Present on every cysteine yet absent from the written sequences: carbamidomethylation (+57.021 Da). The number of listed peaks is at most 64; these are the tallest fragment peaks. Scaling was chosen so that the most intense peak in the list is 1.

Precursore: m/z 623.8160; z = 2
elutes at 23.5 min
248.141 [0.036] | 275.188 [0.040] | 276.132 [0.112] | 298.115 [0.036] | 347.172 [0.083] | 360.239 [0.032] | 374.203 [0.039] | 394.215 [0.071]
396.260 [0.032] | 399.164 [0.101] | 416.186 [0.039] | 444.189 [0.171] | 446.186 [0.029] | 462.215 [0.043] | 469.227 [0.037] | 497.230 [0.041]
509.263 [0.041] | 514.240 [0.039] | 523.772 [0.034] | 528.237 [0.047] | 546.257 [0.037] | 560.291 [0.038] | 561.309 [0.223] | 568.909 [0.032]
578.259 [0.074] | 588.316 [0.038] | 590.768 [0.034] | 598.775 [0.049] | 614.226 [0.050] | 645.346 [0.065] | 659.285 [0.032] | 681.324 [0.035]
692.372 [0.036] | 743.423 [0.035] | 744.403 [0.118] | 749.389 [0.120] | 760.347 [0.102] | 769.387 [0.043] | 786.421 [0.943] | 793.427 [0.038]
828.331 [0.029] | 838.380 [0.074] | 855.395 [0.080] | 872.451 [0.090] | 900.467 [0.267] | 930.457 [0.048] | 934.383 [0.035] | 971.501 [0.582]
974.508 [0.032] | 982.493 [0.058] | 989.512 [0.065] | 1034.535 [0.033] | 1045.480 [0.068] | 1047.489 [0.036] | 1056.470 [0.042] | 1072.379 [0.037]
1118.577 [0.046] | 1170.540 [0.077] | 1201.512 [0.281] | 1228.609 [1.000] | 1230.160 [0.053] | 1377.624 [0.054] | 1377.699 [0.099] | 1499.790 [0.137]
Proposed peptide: QFANPQWTVR (99%)
Molecular formula: C57H83N17O15 | Monoisotopic mass: 1245.6255 Da | Precursor mass error: -6.4 ppm | Share of listed intensity explained: 38% | Bond coverage: 5 of 9 | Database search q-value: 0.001 | Species: Periconia digitata | Precursor neutral mass: 1245.617 Da | Order not shown by the fragments: P5-Q6, W7-R10
Assignments: 786.421: y6+, 971.501: y8+, 900.467: y7+, 561.309: y4+, 444.189: b4-NH3+, 276.132: b2+, 347.172: b3+, 1118.577: y9+, 769.387: y6-NH3+, 248.141: a2+

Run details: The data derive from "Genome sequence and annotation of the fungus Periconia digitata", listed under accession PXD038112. Sample: Periconia digitata. Recorded for this sample: strain: Y3 (CNCM I-4278); material: mycelium. Protease for the digest: trypsin. Instrument: timsTOF Pro.